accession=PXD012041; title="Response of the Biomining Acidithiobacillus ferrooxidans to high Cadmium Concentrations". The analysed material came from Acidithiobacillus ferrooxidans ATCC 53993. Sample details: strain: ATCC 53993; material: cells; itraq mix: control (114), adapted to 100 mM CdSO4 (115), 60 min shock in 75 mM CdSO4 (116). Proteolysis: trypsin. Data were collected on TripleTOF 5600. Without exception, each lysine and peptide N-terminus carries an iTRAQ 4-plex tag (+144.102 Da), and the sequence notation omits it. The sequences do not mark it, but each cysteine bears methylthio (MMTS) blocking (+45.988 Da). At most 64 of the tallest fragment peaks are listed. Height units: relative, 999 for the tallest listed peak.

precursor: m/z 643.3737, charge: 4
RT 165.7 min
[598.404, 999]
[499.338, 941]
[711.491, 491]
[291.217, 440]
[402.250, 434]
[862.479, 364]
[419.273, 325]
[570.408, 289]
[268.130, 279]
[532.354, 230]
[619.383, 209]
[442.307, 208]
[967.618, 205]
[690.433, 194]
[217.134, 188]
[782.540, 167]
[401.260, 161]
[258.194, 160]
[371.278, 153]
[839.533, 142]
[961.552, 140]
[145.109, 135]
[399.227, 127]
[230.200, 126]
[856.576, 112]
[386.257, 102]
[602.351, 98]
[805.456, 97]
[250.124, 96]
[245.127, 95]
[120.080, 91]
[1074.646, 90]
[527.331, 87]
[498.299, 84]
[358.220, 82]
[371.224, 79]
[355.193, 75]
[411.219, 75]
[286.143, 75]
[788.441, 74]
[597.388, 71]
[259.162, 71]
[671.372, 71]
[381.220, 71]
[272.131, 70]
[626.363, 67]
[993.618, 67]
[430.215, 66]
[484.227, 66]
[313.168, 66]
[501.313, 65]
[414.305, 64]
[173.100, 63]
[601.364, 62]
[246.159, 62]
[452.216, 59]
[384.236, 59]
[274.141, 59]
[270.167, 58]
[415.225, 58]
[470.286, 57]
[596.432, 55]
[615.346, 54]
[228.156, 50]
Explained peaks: {"291.22": "y1", "419.27": "y2", "532.35": "y3", "619.38": "y4", "690.43": "y5", "805.46": "y6", "862.48": "y7", "961.55": "y8", "1074.65": "y9", "258.19": "b1", "371.28": "b2", "442.31": "b3", "499.34": "b4", "598.40": "b5", "711.49": "b6", "782.54": "b7", "839.53": "b8", "967.62": "b9", "402.25": "y2-NH3", "788.44": "y6-NH3", "671.37": "y12-H2O 2+", "230.20": "a1", "570.41": "a5", "217.13": "int. PF-CO", "245.13": "int. PF", "268.13": "int. PST-H2O", "286.14": "int. PST", "399.23": "int. PSTL", "120.08": "F immonium", "145.11": "whole tag"}
Proposed sequence: LLAGVLAGQPFPSTLVGDASLQK
Certainty: 0.99
Molecular formula: C112[13C]6H196N28[15N]2O33 | Theoretical neutral mass: 2569.4723 Da | Mass error: -2.6 ppm | Protein: 3-phosphoshikimate 1-carboxyvinyltransferase (aroA, B5EQ20) | Residues: 100-122 | Organism: Acidithiobacillus ferrooxidans | Measured neutral mass: 2569.466 Da | Residues whose order the peaks leave open: P10-T14